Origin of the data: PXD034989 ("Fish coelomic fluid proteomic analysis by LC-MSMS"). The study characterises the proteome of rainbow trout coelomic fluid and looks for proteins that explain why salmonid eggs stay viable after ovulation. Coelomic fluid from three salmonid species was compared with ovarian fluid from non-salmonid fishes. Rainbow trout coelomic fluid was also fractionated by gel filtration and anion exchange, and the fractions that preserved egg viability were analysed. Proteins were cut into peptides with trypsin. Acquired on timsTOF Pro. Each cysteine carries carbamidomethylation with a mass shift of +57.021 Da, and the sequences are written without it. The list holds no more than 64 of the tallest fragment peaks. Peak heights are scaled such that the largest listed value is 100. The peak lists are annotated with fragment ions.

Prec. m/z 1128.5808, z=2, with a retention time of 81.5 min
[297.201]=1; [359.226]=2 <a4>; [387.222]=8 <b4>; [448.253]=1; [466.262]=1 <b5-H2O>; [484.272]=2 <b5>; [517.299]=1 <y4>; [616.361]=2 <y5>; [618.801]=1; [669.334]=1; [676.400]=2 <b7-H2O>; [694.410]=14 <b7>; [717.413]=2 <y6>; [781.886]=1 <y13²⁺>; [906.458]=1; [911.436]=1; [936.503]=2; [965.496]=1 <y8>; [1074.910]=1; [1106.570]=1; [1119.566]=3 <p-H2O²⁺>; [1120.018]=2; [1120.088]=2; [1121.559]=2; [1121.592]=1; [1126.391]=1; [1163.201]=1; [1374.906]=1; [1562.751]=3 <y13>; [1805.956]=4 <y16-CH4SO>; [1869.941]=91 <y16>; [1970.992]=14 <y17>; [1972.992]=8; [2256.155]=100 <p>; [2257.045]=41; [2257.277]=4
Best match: ATITPPLPEEIETM[Oxidation]TVEQLK
Posterior probability: 90%
Modifications: oxidation on M14
Theoretical neutral mass: 2255.1607 Da
Precursor error: -6.0 ppm
Intensity explained: 77%
Protein: Vitellogenin-like (LOC113039913, A0A6P6J7D4)
Order not fixed by the main ion series: A1-I3, P6-L7, P8-E12, T13-M14, E17-K20